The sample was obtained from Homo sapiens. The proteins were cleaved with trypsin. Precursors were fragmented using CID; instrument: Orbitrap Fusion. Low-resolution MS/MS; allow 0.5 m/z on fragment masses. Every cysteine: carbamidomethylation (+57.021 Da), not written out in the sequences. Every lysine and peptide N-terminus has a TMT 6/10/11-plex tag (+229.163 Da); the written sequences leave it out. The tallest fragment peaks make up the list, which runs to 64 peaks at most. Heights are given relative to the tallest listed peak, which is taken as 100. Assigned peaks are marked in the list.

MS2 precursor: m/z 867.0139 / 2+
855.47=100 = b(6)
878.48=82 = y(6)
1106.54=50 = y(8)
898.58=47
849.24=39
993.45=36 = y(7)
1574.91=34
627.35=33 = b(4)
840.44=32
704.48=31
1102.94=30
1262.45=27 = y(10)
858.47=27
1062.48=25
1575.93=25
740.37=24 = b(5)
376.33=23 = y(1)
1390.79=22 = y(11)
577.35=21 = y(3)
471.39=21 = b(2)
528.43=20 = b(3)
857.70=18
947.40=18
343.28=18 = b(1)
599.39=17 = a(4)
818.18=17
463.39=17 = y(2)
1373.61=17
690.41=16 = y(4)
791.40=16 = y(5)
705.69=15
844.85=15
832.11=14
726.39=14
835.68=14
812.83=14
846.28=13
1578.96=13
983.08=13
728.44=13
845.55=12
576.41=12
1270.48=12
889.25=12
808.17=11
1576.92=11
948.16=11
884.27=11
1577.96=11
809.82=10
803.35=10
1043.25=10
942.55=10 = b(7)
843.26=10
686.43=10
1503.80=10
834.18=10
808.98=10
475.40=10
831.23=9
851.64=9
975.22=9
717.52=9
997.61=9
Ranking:
#1 LQGVLDSTLNSK (0.99)
Molecular formula: C70[13C]8H135N17[15N]2O24 | Cleavages seen: 11 of 11 | Source protein: Calcium-dependent secretion activator 1 (CADPS, Q9ULU8) | Residues: 1302-1313 | Precursor neutral mass: 1732.013 Da | Residues whose order the peaks leave open: none